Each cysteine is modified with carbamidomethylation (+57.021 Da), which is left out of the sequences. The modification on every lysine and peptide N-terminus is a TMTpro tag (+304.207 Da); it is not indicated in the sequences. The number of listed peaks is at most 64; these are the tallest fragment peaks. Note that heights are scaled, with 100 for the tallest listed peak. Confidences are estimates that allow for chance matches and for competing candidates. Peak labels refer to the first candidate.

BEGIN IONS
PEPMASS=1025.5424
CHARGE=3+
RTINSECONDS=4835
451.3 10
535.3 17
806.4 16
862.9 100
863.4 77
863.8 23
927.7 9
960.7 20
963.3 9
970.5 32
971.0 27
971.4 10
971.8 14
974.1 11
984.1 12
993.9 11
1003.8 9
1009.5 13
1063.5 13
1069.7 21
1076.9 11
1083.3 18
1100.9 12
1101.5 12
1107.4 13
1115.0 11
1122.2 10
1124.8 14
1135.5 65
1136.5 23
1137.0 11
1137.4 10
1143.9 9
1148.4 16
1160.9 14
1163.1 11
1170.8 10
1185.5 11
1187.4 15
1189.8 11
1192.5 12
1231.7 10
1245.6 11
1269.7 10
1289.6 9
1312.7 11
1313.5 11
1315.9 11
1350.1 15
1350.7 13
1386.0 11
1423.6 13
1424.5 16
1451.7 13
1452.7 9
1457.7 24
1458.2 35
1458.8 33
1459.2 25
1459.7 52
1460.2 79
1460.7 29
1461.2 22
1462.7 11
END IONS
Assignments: 1135.5: b7 | 970.5: y10^2+ | 1136.5: b7 M+1 | 1069.7: y6 | 806.4: b4 | 1350.1: y16^2+ | 1192.5: y14^2+ | 1312.7: b16^2+ | 451.3: y1 | 1003.8: b11^2+
Candidates:
* AWEDTLDKYCDREYAVK	90%
Chemical formula: C119[13C]21H215N27[15N]6O41S
Calculated mass: 3073.6001 Da
Mass error: +1.7 ppm
Share of listed intensity explained: 17%
Precursor neutral mass: 3073.605 Da
Residues whose order the peaks leave open: W2-E3, T5-D7, K8-D11, R12-V16

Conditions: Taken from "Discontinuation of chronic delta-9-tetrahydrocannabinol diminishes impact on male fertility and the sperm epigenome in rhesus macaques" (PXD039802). The sample was obtained from Macaca mulatta. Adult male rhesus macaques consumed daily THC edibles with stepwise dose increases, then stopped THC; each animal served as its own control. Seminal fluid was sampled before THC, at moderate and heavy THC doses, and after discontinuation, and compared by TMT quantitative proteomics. Sample details: run type: fraction series; material: seminal fluid; mixed conditions: pre-THC, moderate THC, heavy THC and post-discontinuation samples plus pooled reference. The sample was digested using trypsin. Mass spectrometer used: Orbitrap Fusion. Fragment m/z values are accurate only to about 0.5.